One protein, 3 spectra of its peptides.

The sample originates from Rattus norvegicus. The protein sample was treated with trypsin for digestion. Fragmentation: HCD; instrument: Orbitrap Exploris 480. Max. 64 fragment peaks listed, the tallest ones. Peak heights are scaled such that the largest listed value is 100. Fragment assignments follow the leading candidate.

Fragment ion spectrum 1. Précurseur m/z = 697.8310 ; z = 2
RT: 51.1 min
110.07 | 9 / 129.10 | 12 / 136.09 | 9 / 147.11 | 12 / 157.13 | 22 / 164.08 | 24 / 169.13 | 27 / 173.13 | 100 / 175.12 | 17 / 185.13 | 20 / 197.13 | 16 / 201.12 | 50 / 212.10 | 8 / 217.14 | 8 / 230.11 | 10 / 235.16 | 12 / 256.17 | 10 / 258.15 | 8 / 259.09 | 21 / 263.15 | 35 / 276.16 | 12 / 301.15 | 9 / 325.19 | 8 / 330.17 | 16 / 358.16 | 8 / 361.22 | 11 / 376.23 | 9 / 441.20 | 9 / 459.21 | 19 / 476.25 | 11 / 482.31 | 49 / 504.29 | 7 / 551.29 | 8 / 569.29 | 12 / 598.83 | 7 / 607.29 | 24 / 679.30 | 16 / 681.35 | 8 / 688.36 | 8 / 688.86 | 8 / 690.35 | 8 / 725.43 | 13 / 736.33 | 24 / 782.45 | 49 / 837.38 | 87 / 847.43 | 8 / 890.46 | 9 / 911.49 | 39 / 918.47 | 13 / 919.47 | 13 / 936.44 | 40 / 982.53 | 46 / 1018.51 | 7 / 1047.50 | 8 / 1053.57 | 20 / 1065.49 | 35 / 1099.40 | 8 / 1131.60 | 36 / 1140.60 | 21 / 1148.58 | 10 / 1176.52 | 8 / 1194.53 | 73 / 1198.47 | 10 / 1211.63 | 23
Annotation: y1 +R 175.12, y3 +SV 361.22, y4 +D 476.25, y5 +M 607.29, y6 +E 736.33, y7 +T 837.38, y8 +V 936.44, y9 +E 1065.49, y10 +E 1194.53, b2 +TV 201.12, b3 +E 330.17, b4 +E 459.21, y10-H2O 1176.52, b4-H2O 441.20, a2 173.13, internal EE 259.09, internal VEE 358.16
What it could be:
1) TVEEVTEMDSVR: secure, 99%
Probable co-eluting peptide: AIASAAEGGSVPPIR (2+, m/z 698.38): b2 185.13, b3 256.17, y4 482.31, y7 725.43, y8 782.45, y9 911.49, y10 982.53, y11 1053.57, y12 1140.60, y13 1211.63

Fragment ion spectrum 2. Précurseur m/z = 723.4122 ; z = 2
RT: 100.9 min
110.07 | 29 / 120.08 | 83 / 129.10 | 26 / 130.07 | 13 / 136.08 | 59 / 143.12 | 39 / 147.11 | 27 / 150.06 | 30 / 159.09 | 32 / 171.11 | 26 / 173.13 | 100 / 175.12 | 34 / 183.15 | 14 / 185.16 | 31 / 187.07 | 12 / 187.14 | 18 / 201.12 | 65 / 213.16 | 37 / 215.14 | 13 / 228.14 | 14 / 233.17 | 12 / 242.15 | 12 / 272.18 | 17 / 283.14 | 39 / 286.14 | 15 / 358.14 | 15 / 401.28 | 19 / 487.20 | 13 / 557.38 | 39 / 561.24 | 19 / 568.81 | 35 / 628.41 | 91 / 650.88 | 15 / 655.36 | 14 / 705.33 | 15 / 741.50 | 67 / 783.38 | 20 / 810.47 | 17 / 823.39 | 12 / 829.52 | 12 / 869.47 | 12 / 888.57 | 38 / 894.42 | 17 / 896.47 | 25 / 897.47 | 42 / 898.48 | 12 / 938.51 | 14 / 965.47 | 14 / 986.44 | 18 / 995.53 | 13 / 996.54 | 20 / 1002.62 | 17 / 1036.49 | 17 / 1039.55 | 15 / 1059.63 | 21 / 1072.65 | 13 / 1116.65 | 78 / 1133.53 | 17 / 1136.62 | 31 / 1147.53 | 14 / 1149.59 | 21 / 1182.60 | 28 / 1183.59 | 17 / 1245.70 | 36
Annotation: y1 +R 175.12, y3 +LI 401.28, y5 +GV 557.38, y6 +A 628.41, y7 +I 741.50, y8 +F 888.57, y10 +GN 1059.63, y11 +G 1116.65, y12 +E 1245.70, b2 +SL 201.12, b7 705.33, a2 173.13, internal VL-CO 185.16, internal EG 187.07, internal VL 213.16, internal AGV 228.14, internal IAG 242.15, immonium F 120.08
What it could be:
1) SLEGGNFIAGVLIR: secure, 99%

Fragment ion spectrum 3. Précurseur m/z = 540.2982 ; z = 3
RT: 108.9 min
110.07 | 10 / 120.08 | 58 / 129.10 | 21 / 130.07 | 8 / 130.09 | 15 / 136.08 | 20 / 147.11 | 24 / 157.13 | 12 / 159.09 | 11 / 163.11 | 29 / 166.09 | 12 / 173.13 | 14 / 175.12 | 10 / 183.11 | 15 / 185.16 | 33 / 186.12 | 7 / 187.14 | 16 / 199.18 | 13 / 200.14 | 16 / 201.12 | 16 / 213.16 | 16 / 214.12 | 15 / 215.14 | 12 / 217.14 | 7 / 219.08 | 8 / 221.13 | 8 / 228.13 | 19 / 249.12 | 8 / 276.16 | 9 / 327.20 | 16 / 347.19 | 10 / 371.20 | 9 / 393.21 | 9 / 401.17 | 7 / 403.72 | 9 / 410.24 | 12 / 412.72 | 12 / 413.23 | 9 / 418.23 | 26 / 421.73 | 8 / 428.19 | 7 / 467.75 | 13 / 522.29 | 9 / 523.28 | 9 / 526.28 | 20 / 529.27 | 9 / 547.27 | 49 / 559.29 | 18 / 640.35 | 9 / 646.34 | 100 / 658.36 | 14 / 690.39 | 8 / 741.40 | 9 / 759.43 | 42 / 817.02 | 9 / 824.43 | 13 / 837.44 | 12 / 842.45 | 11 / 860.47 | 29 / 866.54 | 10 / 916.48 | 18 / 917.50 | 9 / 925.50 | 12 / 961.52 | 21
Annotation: y1 +K 147.11, y2 +E 276.16, y3 +A 347.19, y4 +A 418.23, y5 +E 547.27, y6 +V 646.34, y7 +L 759.43, y9 +TT 961.52, b2 +QV 228.13, b5 +ISM 559.29, b6 +V 658.36, y1-H2O 129.10, y1-NH3 130.09, y2-NH3++ 130.07, y5-H2O 529.27, b4-H2O 410.24, b6-H2O 640.35, b7-H2O 741.40, b8-H2O 842.45, a2 200.14, internal IS-CO 173.13, internal IS-H2O 183.11, internal VI-CO 185.16, internal TL-CO 187.14, internal IS 201.12, internal VI 213.16, internal TL 215.14, internal SM 219.08
What it could be:
1) QVISMVTTLVEAAEK: secure, 99%

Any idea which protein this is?
Epiplakin 1 (Eppk1, A0A8I6AHY5).